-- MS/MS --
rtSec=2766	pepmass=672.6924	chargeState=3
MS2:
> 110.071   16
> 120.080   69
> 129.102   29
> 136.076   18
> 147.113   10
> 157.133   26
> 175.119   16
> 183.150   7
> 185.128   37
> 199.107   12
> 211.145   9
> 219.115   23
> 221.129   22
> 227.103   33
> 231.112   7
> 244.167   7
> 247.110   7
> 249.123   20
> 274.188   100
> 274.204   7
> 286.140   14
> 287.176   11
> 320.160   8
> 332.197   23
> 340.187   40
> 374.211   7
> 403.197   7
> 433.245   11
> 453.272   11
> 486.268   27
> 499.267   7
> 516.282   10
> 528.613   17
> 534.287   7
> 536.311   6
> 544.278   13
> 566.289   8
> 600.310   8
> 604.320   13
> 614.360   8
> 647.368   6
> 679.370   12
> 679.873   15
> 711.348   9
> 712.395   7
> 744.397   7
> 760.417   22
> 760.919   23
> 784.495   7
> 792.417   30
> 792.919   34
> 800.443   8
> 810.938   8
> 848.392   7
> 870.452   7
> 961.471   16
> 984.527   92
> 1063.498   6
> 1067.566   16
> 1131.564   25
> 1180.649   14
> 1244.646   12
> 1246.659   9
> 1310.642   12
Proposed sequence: LAFTPEIIM(+15.99)PSWKPDVR (prob. 99%)
Molecular formula: C94H146N22O25S
Calculated monoisotopic mass: 2015.0550 Da
Bonds covered: 12 of 16
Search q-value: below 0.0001
Measured neutral mass: 2015.055 Da
Order not shown by the fragments: L1-A2, P5-E6, P10-S11, P14-D15
Peaks accounted for:
120.080 → imm(F)
157.133 → a2
175.119 → y1
185.128 → b2
199.107 → internal TP
221.129 → internal FT-CO
227.103 → internal PE
231.112 → internal FT-H2O
249.123 → internal FT
274.188 → y2
320.160 → internal AFT
332.197 → b3
340.187 → internal PEI
374.211 → internal IIM(+15.99)
433.245 → b4
453.272 → internal PEII
486.268 → y4
499.267 → internal PSWK
534.287 → y9-CH4SO++
566.289 → y9++
600.310 → internal PEIIM(+15.99)
614.360 → y5
647.368 → y11-CH4SO++
679.370 → y11++
679.873 → y11++ 13C
711.348 → internal PSWKPD
760.417 → y13-CH4SO++
760.919 → y13-CH4SO++ 13C
792.417 → y13++
792.919 → y13++ 13C
800.443 → y6
870.452 → y7-NH3
984.527 → y8
1067.566 → y9-CH4SO
1131.564 → y9
1180.649 → y10-CH4SO
1244.646 → y10
Looks chimeric with: DGLVLDEPANFR/2 at m/z 673.34, with b3 286.140, y5 604.320, y7 848.392, y8 961.471

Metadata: The sample was obtained from Prevotella intermedia ATCC 25611 = DSM 20706. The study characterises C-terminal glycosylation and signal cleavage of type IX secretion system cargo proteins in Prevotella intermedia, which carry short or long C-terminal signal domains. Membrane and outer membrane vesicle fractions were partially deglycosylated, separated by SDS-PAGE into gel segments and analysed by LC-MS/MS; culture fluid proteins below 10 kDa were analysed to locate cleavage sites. The sample: strain: ATCC 25611; medium: brain-heart infusion and tryptic soy broth with hemin, vitamin K and cysteine; time: 24 h growth. Proteins were digested with trypsin. Spectra were acquired on Orbitrap Fusion Lumos.